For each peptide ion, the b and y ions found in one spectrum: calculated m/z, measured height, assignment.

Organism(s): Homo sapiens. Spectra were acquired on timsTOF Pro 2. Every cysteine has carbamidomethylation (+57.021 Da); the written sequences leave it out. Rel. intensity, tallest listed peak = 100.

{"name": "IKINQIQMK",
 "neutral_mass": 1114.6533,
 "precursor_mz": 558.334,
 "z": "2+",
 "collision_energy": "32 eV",
 "mz_values": [242.186,278.153,355.270,406.212,469.313,519.296,597.372,647.354,710.456,761.397,838.515,874.482,1002.576],
 "intensity_values": [11,51,43,100,9,70,22,18,33,68,8,49,24],
 "annotation": ["b2","y2","b3","y3","b4","y4","b5","y5","b6","y6","b7","y7","y8"]}

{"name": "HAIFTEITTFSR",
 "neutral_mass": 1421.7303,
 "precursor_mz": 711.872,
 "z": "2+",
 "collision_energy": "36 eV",
 "mz_values": [209.103,322.187,409.219,469.256,510.267,570.303,611.315,699.346,724.399,853.441,954.489,1101.557,1214.642,1285.679],
 "intensity_values": [37,45,24,12,58,25,53,28,53,62,62,11,100,26],
 "annotation": ["b2","b3","y3","b4","y4","b5","y5","b6","y6","y7","y8","y9","y10","y11"]}

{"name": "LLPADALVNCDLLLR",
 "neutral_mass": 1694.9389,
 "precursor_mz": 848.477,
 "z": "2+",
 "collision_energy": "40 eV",
 "mz_values": [288.203,324.228,395.265,401.287,510.292,514.371,581.329,629.398,694.413,789.429,793.482,903.472,1002.540,1115.624,1182.582,1186.661,1295.666,1301.688,1372.725,1469.778],
 "intensity_values": [30,94,30,100,13,75,64,39,48,61,33,94,64,13,16,12,14,73,12,16],
 "annotation": ["y2","b3","b4","y3","b5","y4","b6","y5","b7","y6","b8","y7","y8","y9","b11","y10","b12","y11","y12","y13"]}

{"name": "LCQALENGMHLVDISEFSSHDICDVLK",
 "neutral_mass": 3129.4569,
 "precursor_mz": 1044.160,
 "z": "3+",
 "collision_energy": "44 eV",
 "mz_values": [359.265,402.181,473.218,500.250,543.766,577.758,586.302,587.282,634.323,660.816,715.344,747.407,829.387,862.434,882.909,1123.035,1151.546,1173.557,1208.567,1273.089,1320.625,1329.630,1365.149,1366.661,1429.178,1481.688,1594.772],
 "intensity_values": [31,36,56,87,26,71,53,100,86,14,71,13,49,49,53,32,32,60,74,87,13,32,17,14,27,62,32],
 "annotation": ["y3","b3","b4","y8^2+","y9^2+","b10^2+","b5","y10^2+","y5","y11^2+","b6","y6","b7","y7","y15^2+","y19^2+","y20^2+","y10","y21^2+","y22^2+","y11","y23^2+","y24^2+","b12","y25^2+","b13","b14"]}

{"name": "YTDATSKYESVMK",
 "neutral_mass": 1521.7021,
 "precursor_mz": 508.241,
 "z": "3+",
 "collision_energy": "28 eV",
 "mz_values": [278.153,377.222,380.145,464.254,486.247,536.771,593.296,629.803,680.327,756.360,971.487,1072.534],
 "intensity_values": [74,23,17,46,77,47,16,100,41,97,41,33],
 "annotation": ["y2","y3","b3","y4","y8^2+","y9^2+","y5","y11^2+","y12^2+","y6","y8","y9"]}

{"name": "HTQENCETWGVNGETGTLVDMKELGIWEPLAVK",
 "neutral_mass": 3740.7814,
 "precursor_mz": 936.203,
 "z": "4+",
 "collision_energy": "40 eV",
 "mz_values": [246.181,305.633,317.218,367.172,496.215,500.693,527.355,563.337,593.733,610.258,622.243,656.398,671.778,691.906,728.799,757.426,770.289,842.477,899.331,955.561,971.540,1000.050,1000.379,1012.583,1050.574,1115.095,1125.667,1143.606,1186.458,1200.628,1243.480,1244.547,1250.162,1254.709,1278.672,1342.548,1365.610,1371.712,1513.845,1608.224,1628.872],
 "intensity_values": [46,77,12,42,17,77,88,34,47,77,82,69,57,55,61,80,31,49,58,12,67,13,34,54,100,31,52,55,59,12,51,24,28,88,28,48,13,100,17,12,28],
 "annotation": ["y2","b5^2+","y3","b3","b4","b8^2+","y5","y10^2+","b9^2+","b5","b10^2+","y6","b11^2+","y12^2+","b12^2+","y13^2+","b6","y7","b7","y8","y17^2+","y18^2+","b8","y9","y19^2+","y20^2+","y10","y21^2+","b9","y22^2+","b10","b22^2+","y23^2+","y11","y24^2+","b11","b24^2+","y25^2+","y13","b28^2+","y14"]}

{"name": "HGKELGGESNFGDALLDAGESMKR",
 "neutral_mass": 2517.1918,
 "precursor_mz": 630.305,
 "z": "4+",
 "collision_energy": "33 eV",
 "mz_values": [303.214,325.668,354.179,404.701,447.211,505.239,521.286,560.295,565.309,578.773,595.814,607.283,622.331,650.329,664.797,679.352,700.315,707.350,755.372,756.857,778.388,808.395,893.415,895.427,1006.499,1009.470,1119.583,1156.538,1399.624],
 "intensity_values": [23,49,10,25,51,37,85,58,25,20,58,22,9,18,60,10,32,91,75,44,100,9,60,50,62,9,25,49,50],
 "annotation": ["y2","y5^2+","y6^2+","b8^2+","y8^2+","b10^2+","y4","y10^2+","b5","b11^2+","y11^2+","b12^2+","b6","y5","b13^2+","b7","b14^2+","y6","y14^2+","b15^2+","y7","b8","y8","b9","y9","b10","y10","b11","b14"]}

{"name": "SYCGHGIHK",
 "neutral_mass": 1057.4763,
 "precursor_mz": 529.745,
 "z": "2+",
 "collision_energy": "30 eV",
 "mz_values": [284.172,397.256,411.133,454.277,468.155,591.336,605.214,648.358,662.235,775.319,808.388,912.378],
 "intensity_values": [46,29,8,50,59,8,31,16,36,51,100,32],
 "annotation": ["y2","y3","b3","y4","b4","y5","b5","y6","b6","b7","y7","b8"]}

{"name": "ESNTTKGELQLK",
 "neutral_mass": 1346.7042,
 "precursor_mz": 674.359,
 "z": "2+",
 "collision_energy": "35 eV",
 "mz_values": [501.340,533.220,687.404,815.499,847.379,916.546,960.463,1201.606],
 "intensity_values": [100,21,77,73,19,82,40,60],
 "annotation": ["y4","b5","y6","y7","b8","y8","b9","b11"]}

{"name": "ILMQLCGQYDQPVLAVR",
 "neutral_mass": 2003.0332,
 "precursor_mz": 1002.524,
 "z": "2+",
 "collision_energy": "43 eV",
 "mz_values": [274.187,345.224,458.309,486.274,557.377,599.359,654.430,782.488,944.469,1060.579,1107.533,1245.659,1350.618,1405.689,1447.671],
 "intensity_values": [39,100,72,28,14,48,47,54,14,12,27,41,54,27,36],
 "annotation": ["y2","y3","y4","b4","y5","b5","y6","y7","b8","y9","b9","y11","b11","y12","b12"]}